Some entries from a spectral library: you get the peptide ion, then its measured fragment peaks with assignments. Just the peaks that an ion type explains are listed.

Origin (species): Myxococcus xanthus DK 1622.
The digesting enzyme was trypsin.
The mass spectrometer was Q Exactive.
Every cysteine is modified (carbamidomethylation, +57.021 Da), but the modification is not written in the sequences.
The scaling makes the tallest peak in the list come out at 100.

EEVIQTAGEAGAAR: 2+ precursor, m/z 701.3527
101.072:12 "imm. Q"
175.119:28 "y1"
185.165:11 "int(VI-CO)"
201.124:5 "int(EV-CO)"
212.102:4 "int(QT-H2O)"
213.160:5 "int(VI)"
229.118:9 "int(EV)"
230.114:14 "int(QT)"
231.097:22 "a2"
241.083:15 "b2-H2O"
242.150:53 "int(IQ)"
246.156:3 "y2"
258.108:4 "int(AGE)"
259.092:99 "b2"
340.150:33 "b3-H2O"
343.197:4 "int(IQT)"
358.161:93 "b3"
374.216:13 "y4"
442.269:4 "int(VIQT)"
445.250:20 "y5"
457.229:15 "y10-H2O(2+)"
471.247:8 "b4"
574.294:8 "y6"
631.315:52 "y7"
786.381:4 "y9-NH3"
803.400:100 "y9"
913.450:13 "y10-H2O"
914.436:21 "y10-NH3"
931.459:83 "y10"
1044.544:43 "y11"
Conf.: 99%